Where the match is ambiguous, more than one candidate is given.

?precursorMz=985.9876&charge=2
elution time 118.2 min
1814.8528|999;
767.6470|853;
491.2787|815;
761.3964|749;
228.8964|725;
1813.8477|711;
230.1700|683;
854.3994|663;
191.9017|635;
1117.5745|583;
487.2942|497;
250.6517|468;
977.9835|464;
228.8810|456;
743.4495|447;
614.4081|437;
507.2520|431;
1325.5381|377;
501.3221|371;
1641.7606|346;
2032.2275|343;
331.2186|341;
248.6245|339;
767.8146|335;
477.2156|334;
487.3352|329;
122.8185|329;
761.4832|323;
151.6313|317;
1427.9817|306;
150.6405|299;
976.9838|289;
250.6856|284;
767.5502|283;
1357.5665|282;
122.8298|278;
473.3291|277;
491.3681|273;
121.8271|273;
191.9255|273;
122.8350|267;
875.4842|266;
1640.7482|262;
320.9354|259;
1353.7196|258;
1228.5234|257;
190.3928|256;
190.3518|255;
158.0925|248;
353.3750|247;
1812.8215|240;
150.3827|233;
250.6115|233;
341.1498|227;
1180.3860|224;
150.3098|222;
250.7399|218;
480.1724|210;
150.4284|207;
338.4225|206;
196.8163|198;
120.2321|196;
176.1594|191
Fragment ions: 158.0925 -> y1-NH3+, 230.1700 -> intact tag, 331.2186 -> b1+, 473.3291 -> a3+, 501.3221 -> b3+, 507.2520 -> y5+, 614.4081 -> b4+, 743.4495 -> b5+, 854.3994 -> y8+, 976.9838 -> p-H2O++, 1117.5745 -> b8+, 1228.5234 -> y11+, 1357.5665 -> y12+, 1640.7482 -> y15+, 1641.7606 -> y15+ M+1
Sequence: (tmt)-TGLIEMQDFAEGTSSR
Posterior probability: 90%
Modifications: a TMT 6/10/11-plex tag on the N-terminus
Chemical formula: C80[13C]4H136N21[15N]O30S
Error: -0.6 ppm
Bond coverage: 6 of 15
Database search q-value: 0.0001
Protein: Alpha-glycerophosphate oxidase (glpO, A0A7Y7UJ51)
Taxon: Lacticaseibacillus rhamnosus
Order taken from the database: G2-L3, M6-D8, F9-E11, G12-R16

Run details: Source organism: Lacticaseibacillus rhamnosus. The study compares the proteomes of naturally secreted extracellular vesicles (EVs) and artificially generated cell-derived vesicles (CDVs) from a water kefir isolate of Lactobacillus rhamnosus. The vesicle types were also compared in antioxidant and anti-inflammatory cell assays. Six samples were TMT 6-plex labelled and pooled into one LC-MS/MS run. Sample details: strain: BS-Pro-8 (KCTC 15876BP); material: bacterial vesicles (extracellular vesicles and cell-derived vesicles, pooled); method: TMT 6-plex, nano-LC C18, Orbitrap Exploris 480; tmt channels: extracellular vesicles and cell-derived vesicles. Protein digestion was performed with trypsin. Fragmentation | HCD.